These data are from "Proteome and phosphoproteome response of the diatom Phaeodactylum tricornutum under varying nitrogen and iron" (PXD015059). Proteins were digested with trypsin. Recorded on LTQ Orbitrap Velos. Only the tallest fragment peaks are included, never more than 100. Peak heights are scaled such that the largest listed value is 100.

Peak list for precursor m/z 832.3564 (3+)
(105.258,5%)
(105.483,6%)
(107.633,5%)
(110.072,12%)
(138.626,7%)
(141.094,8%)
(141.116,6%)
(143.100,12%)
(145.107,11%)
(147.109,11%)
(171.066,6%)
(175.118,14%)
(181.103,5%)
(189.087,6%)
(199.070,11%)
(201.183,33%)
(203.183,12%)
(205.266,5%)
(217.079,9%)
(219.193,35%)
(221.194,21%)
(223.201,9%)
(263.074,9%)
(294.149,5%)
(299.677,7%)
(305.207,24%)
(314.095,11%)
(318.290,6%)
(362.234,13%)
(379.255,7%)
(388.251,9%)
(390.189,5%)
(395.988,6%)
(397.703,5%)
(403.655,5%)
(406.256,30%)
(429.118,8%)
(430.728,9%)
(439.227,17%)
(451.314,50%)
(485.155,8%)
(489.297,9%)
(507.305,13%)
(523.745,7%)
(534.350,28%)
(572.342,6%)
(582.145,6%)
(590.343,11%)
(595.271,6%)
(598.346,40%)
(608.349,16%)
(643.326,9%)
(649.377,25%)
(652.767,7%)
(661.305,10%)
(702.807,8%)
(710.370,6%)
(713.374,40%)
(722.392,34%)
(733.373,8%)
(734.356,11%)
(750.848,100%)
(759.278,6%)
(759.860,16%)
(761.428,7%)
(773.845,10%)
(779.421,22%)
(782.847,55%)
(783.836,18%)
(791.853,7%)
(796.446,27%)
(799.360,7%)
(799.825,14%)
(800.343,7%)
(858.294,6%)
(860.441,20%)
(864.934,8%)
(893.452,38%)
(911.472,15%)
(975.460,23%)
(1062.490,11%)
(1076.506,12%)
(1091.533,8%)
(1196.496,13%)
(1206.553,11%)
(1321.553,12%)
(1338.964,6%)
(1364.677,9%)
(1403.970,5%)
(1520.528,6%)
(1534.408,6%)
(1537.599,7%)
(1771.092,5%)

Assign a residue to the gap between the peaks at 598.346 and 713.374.
A residue mass of 115.027, that of aspartate (D), matches the observed gap of 115.028.

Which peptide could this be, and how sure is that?
(itraq8)-TTTNGNS(ph)EDDTDFDM(ox)K(itraq8)
Estimated probability: 0.98

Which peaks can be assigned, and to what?
mz,ion
299.677,y2 2+
305.207,tag ion
406.256,b1
430.728,y4 2+
451.314,y1
489.297,b2-H2O
507.305,b2
534.350,y2-CH4SO
590.343,b3-H2O
598.346,y2
608.349,b3
649.377,y3-CH4SO
713.374,y3
722.392,b4
779.421,b5
796.446,y4-CH4SO
860.441,y4
893.452,b6
911.472,y5-CH4SO
975.460,y5
1076.506,y6
1206.553,b9-H3PO4
1321.553,b10-H3PO4

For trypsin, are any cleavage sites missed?
None were missed.